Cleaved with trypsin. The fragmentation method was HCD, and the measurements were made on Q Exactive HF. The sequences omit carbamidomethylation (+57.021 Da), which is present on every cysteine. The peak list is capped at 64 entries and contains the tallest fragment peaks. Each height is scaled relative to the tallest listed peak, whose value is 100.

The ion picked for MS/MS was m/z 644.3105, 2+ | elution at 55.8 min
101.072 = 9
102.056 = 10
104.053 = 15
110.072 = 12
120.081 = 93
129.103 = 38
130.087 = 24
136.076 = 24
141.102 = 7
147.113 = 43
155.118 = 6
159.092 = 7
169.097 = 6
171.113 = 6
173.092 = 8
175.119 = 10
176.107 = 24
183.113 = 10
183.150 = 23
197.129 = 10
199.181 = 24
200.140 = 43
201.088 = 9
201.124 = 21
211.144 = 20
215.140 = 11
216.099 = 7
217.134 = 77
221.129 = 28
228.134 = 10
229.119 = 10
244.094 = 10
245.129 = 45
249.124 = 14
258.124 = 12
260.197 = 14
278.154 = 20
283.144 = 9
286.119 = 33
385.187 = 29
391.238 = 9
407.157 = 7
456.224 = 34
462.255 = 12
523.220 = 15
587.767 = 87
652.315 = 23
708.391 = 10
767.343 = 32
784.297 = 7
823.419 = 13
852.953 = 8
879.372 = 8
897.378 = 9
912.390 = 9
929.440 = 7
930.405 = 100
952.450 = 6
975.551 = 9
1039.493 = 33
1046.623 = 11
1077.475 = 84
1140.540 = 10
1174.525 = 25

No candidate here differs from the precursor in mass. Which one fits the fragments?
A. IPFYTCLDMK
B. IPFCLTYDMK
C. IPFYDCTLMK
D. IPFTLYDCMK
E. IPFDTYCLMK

Choice C, IPFYDCTLMK. Match counts for b and y ions: 8 for A, 7 for B, 11 for C, 7 for D and 9 for E.

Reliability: 99%
Explained peaks:
| m/z | ion |
|---|---|
| 104.053 | imm. M |
| 120.081 | imm. F |
| 129.103 | y1-H2O |
| 130.087 | y1-NH3 |
| 136.076 | imm. Y |
| 147.113 | y1 |
| 183.150 | a2 |
| 197.129 | int. TL-H2O |
| 211.144 | b2 |
| 215.140 | int. TL |
| 217.134 | int. PF-CO |
| 245.129 | int. PF |
| 278.154 | y2 |
| 391.238 | y3 |
| 523.220 | int. PFYD |
| 587.767 | y9++ |
| 652.315 | y5 |
| 767.343 | y6 |
| 784.297 | int. PFYDCT |
| 879.372 | b7-H2O |
| 897.378 | b7 |
| 912.390 | y7-H2O |
| 930.405 | y7 |
| 1077.475 | y8 |
| 1174.525 | y9 |